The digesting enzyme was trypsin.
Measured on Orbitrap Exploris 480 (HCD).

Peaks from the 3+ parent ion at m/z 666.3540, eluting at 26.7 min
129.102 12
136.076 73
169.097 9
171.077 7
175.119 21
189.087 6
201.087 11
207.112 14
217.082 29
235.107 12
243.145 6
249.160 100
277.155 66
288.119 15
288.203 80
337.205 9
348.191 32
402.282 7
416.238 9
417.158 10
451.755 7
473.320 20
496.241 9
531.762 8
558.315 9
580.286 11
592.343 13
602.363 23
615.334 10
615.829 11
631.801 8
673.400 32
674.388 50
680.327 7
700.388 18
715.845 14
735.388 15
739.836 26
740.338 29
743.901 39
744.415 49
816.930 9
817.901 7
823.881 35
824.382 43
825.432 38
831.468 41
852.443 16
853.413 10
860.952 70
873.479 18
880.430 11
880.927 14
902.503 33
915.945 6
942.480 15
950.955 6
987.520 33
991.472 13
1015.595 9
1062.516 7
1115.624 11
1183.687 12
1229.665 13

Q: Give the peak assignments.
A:
  249.16 a2
  288.20 y2
  136.08 imm. Y
  860.95 y16(2+)
  277.16 b2
  674.39 y6
  743.90 y14(2+)
  825.43 y15(2+)
  987.52 y9
  348.19 b3
  175.12 y1
  700.39 y13(2+)
  873.48 y8
  852.44 y16-NH3(2+)
  942.48 y17(2+)
  735.39 y14-NH3(2+)
  207.11 internal YA-CO
  1229.67 y11
  235.11 internal YA
  1115.62 y10
  615.33 y11(2+)
  558.32 y10(2+)
  816.93 y15-NH3(2+)
  243.15 internal NK

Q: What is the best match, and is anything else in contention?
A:
  LYAYSGLNKNQAGTLDLR (99%)
Looks chimeric with: TDAEAPHRPSTWEPALASAAEAVKR (4+), giving b2 217.08, b3 288.12, y3 402.28, y4 473.32, y5 602.36, y6 673.40, y8 831.47, y9 902.50, y10 1015.60, y12 1183.69